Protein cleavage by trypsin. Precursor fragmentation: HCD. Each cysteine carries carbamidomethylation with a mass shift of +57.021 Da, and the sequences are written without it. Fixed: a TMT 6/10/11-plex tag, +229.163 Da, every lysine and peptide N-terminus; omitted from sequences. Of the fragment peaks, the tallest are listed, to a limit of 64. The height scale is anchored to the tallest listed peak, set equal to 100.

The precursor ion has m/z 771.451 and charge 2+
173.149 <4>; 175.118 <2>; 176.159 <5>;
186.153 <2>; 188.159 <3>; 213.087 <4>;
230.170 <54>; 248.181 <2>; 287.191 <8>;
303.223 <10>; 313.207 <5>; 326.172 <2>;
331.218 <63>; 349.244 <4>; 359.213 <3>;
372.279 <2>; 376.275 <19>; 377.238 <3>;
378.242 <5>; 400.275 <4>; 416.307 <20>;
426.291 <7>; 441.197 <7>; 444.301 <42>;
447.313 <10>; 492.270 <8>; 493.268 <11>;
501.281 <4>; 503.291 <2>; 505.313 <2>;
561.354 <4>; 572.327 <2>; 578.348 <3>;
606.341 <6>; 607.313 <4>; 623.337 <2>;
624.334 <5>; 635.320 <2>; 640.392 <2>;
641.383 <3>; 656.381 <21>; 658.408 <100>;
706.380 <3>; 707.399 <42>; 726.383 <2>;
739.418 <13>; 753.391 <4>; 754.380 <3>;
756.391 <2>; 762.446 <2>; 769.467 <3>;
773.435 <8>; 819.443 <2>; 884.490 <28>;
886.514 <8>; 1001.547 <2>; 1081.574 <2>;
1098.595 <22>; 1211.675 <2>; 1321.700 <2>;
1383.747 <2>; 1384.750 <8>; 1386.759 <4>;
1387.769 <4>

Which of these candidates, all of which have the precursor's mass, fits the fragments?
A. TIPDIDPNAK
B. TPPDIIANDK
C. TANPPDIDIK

It is A, TIPDIDPNAK.

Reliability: 0.99
Ion assignments: 213.087 = int PD; 230.170 = tag ion; 303.223 = a1; 326.172 = int IPD; 331.218 = b1; 376.275 = y1; 416.307 = a2; 426.291 = b2-H2O; 441.197 = int PDID; 444.301 = b2; 447.313 = y2; 492.270 = y7-H2O++; 501.281 = y7++; 561.354 = y3; 606.341 = y9++; 641.383 = y4-NH3; 656.381 = b4; 658.408 = y4; 762.446 = parent-H2O++; 769.467 = b5; 773.435 = y5; 884.490 = b6; 886.514 = y6; 1001.547 = y7; 1081.574 = y8-NH3; 1098.595 = y8; 1211.675 = y9